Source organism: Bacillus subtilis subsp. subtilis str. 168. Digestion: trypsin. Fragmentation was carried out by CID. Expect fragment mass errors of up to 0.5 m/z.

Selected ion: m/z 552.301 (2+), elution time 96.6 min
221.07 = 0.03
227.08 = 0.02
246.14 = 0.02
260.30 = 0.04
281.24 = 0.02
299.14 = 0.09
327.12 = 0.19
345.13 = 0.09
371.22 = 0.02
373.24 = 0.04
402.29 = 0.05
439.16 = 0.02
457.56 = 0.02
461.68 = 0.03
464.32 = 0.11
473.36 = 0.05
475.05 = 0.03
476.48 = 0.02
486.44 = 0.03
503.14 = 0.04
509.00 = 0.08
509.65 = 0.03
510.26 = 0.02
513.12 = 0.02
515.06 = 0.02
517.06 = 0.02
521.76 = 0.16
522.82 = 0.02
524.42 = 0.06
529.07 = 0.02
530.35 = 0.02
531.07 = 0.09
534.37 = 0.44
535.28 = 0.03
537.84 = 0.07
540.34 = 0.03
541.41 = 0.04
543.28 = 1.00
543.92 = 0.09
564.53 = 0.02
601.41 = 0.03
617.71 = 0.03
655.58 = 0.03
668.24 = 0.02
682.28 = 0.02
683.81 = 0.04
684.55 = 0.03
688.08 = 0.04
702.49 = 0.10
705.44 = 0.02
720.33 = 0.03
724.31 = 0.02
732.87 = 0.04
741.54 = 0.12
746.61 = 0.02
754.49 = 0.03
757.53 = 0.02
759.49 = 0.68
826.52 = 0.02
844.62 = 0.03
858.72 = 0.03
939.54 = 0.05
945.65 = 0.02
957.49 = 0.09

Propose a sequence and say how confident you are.
[+43.0058]-DSVGTDIILK, 0.85; or something unlisted, 0.15

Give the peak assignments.
260.30	y2
373.24	y3
486.44	y4
601.41	y5
702.49	y6
759.49	y7
945.65	y9
246.14	b2
345.13	b3
402.29	b4
503.14	b5
957.49	b9
741.54	y7-H2O
464.32	y9-H2O++
327.12	b3-H2O
939.54	b9-H2O
543.28	parent-H2O++